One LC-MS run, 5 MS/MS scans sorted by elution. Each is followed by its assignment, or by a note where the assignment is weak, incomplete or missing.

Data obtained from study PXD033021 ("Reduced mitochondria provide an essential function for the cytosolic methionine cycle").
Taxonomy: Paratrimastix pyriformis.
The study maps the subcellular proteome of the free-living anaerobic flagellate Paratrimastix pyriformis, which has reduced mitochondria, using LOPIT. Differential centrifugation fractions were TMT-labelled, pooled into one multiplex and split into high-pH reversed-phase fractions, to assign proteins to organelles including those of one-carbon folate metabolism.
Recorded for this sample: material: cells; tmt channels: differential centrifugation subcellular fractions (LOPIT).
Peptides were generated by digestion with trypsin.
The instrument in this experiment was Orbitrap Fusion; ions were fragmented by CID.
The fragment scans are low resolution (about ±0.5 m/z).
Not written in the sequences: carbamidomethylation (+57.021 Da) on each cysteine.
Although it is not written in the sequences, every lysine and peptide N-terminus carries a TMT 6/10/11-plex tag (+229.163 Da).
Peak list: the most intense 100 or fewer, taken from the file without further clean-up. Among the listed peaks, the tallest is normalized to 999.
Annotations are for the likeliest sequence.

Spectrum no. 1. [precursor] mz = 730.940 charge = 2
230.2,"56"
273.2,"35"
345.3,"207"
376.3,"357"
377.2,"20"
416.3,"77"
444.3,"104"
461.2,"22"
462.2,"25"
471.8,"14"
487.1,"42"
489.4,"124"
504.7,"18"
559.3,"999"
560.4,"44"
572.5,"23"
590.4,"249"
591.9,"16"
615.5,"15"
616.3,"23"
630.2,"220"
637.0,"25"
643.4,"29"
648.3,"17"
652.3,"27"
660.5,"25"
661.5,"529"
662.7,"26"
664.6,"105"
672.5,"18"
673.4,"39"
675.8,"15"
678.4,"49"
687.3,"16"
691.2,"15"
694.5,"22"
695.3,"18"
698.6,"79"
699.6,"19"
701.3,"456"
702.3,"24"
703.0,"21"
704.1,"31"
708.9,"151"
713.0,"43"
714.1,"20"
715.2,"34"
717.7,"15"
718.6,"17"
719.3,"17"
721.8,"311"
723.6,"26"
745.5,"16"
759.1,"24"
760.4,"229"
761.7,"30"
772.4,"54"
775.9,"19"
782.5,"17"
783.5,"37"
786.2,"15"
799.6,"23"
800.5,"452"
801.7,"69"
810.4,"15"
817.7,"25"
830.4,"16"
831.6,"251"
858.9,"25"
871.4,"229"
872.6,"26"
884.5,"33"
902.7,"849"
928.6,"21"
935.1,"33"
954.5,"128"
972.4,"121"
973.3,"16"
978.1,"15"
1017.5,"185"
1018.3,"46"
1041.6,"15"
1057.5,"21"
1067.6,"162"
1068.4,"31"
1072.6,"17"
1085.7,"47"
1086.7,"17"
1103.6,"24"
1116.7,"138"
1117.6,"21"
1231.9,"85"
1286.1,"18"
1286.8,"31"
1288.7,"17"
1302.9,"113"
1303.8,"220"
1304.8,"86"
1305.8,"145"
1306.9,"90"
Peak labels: 376.3 -> y1; 489.4 -> y2; 590.4 -> y3; 661.5 -> y4; 760.4 -> y5; 831.6 -> y6; 902.7 -> y7; 1017.5 -> y8; 1116.7 -> y9; 345.3 -> b1; 444.3 -> b2; 559.3 -> b3; 630.2 -> b4; 701.3 -> b5; 800.5 -> b6; 871.4 -> b7; 972.4 -> b8; 1085.7 -> b9; 572.5 -> y3-H2O; 643.4 -> y4-H2O; 884.5 -> y7-H2O; 783.5 -> b6-NH3; 954.5 -> b8-H2O; 1067.6 -> b9-H2O; 673.4 -> a5; 772.4 -> a6; 721.8 -> parent-H2O^2; 377.2 -> y1 isotope; 560.4 -> b3 isotope; 702.3 -> b5 isotope; 872.6 -> b7 isotope; 973.3 -> b8 isotope; 1068.4 -> b9-H2O isotope; 1086.7 -> b9 isotope; 1117.6 -> y9 isotope
Top hit: DVN(+0.98)AAVATIK (confidence 0.99)
Modifications: deamidation on N3

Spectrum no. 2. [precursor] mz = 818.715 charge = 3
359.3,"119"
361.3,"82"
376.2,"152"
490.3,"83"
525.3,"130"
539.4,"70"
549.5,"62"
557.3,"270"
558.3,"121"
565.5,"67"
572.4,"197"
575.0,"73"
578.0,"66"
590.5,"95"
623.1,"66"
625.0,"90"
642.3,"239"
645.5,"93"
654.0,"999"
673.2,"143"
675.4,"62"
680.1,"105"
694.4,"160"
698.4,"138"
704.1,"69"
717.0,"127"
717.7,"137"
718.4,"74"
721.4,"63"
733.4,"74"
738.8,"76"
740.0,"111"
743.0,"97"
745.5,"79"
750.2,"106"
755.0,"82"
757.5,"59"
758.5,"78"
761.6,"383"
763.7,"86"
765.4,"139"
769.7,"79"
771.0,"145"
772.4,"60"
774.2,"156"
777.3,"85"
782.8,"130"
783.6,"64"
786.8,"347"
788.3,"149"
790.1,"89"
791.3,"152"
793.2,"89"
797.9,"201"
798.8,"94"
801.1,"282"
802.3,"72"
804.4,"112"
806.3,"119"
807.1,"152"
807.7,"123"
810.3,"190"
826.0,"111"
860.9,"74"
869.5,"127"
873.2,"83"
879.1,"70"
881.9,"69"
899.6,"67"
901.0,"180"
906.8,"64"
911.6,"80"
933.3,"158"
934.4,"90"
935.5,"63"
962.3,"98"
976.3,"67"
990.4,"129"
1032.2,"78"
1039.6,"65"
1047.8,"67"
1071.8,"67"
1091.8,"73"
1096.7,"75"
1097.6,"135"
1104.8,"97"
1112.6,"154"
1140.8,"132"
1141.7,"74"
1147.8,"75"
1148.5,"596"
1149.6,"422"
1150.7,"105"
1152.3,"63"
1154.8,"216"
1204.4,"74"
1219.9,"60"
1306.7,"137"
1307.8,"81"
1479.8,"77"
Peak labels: 361.3 -> y2; 557.3 -> y4; 1096.7 -> y8; 1306.7 -> y10; 654.0 -> y10^2; 718.4 -> y11^2; 590.5 -> b3; 962.3 -> b7; 1148.5 -> b9; 575.0 -> b9^2; 680.1 -> b11^2; 761.6 -> b12^2; 826.0 -> b13^2; 869.5 -> b14^2; 1140.8 -> b18^2; 772.4 -> b5-H2O; 359.3 -> b1 or y5^2; 804.4 -> y6 or y13^2; 933.3 -> y7 or y16^2; 558.3 -> y4 isotope; 1149.6 -> b9 isotope; 1307.8 -> y10 isotope
Top hit: Q(+0.98)ACLSGDGEPLYESCPVWR (confidence 0.98)
Modifications: deamidation on Q1

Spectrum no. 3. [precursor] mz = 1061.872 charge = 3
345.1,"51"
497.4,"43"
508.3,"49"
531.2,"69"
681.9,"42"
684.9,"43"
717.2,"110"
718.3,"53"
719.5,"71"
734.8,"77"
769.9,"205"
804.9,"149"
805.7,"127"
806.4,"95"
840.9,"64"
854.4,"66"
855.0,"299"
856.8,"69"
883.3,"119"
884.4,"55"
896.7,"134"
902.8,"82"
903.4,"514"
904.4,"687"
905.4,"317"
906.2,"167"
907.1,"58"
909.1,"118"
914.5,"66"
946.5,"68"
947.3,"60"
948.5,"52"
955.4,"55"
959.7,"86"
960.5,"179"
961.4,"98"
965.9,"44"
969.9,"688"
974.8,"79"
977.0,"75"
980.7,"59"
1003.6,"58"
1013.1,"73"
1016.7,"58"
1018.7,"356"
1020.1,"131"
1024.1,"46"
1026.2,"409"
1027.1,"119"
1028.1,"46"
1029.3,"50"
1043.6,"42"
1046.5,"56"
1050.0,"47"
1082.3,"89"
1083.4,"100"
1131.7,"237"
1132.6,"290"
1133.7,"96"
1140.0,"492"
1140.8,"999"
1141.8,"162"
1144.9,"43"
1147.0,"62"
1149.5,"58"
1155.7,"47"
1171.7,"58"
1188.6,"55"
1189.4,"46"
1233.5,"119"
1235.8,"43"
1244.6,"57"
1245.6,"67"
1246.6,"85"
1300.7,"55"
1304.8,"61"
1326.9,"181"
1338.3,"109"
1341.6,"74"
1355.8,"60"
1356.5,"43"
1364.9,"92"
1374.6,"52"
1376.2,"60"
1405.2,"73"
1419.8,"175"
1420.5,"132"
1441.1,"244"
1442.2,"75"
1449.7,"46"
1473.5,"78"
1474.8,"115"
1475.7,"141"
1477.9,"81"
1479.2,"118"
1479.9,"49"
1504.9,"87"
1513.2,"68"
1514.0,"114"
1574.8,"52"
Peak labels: 717.2 -> y6; 903.4 -> y7; 1018.7 -> y8; 1131.7 -> y9; 508.3 -> b2; 497.4 -> b7^2; 769.9 -> b12^2; 855.0 -> b14^2; 969.9 -> b16^2; 1026.2 -> b17^2; 1140.0 -> b19^2; 1233.5 -> b20^2; 1355.8 -> y11-NH3; 1188.6 -> b9-NH3; 896.7 -> b15-H2O^2; 718.3 -> y6 isotope
Top hit: DYGNTGRPN(+0.98)YVAAVTQLIDWGEVEQR via the M+2 peak (confidence 0.55); else DYGN(+0.98)TGRPNYVAAVTQLIDWGEVEQR via the M+2 peak (confidence 0.30)

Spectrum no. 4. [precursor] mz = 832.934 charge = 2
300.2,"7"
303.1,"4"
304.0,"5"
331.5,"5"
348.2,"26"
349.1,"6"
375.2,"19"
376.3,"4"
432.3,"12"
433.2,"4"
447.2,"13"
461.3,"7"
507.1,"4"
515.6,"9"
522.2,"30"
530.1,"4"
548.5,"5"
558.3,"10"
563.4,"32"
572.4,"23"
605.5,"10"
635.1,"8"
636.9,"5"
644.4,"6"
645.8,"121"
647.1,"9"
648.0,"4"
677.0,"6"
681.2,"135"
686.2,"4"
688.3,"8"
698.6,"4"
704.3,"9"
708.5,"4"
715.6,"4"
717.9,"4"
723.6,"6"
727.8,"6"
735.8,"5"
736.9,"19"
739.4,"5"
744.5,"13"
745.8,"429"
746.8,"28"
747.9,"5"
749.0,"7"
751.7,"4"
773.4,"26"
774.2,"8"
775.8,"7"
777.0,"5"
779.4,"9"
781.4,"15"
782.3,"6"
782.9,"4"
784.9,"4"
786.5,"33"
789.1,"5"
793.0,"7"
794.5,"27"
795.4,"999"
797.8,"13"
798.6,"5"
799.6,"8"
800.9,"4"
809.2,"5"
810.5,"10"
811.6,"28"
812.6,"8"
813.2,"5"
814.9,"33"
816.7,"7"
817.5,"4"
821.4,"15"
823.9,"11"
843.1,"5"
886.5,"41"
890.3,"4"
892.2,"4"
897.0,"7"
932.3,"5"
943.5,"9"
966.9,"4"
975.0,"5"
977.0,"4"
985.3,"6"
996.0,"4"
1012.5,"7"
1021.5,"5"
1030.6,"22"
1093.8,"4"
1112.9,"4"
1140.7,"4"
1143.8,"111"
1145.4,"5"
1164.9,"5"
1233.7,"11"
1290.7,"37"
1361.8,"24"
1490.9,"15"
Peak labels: 522.2 -> y5; 773.4 -> b5; 886.5 -> b6; 1030.6 -> b8; 1143.8 -> b9; 1290.7 -> b10; 1361.8 -> b11; 774.2 -> b5 isotope
Top hit: TTPDELGSLFAEVG (confidence 0.90)
Modifications: only the fixed ones

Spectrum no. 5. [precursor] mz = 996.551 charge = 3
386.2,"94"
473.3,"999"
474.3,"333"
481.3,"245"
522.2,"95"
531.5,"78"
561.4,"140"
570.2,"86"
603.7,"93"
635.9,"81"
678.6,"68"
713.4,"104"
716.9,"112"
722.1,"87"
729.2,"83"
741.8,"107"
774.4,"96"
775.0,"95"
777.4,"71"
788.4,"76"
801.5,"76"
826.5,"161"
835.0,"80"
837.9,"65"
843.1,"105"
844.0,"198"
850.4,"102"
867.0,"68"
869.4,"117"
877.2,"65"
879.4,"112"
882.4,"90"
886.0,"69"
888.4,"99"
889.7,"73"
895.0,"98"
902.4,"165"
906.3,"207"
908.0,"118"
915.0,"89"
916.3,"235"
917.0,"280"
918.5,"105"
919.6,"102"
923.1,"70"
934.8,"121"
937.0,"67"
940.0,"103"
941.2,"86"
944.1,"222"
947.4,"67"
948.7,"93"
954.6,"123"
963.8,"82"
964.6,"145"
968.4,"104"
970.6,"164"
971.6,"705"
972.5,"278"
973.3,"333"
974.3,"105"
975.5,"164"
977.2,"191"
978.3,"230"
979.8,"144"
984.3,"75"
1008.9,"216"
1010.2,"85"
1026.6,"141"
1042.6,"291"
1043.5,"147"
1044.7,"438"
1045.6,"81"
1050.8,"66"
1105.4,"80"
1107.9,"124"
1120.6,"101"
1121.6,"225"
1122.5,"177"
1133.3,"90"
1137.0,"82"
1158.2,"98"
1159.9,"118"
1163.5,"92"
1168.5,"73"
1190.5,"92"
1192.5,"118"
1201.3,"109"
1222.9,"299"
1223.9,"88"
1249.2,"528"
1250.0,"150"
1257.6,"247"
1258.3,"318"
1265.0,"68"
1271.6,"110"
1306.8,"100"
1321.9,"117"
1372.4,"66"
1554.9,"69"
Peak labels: 473.3 -> y2; 971.6 -> y7; 1042.6 -> y8; 386.2 -> b2; 713.4 -> b6; 826.5 -> b7; 1044.7 -> b9; 777.4 -> b14^2; 835.0 -> b15^2; 973.3 -> b17^2; 1201.3 -> b22^2; 1026.6 -> b9-H2O; 474.3 -> y2 isotope; 972.5 -> y7 isotope; 1043.5 -> y8 isotope; 1045.6 -> b9 isotope
Top hit: VGAGQALSMPEVLADYLAPSNSIPK via the M+1 peak (confidence 0.90)
Modifications: only the fixed ones